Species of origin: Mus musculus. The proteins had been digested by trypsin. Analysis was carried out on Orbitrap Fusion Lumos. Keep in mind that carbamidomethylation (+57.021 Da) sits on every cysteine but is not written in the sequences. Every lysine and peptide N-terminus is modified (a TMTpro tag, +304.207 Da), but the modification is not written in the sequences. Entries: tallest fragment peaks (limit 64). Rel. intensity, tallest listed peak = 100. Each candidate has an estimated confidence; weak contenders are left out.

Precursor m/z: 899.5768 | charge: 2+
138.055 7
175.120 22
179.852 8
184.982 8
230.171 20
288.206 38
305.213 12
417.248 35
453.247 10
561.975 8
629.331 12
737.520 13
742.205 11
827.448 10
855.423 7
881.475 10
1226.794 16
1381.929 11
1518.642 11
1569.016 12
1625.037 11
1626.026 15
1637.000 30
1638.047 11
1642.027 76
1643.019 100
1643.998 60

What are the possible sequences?
KKPDELR
Reliability: 98%
Runners-up: none close

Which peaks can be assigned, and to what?
y2 288.206, y3 417.248, y1 175.120, b1 737.520, y5 629.331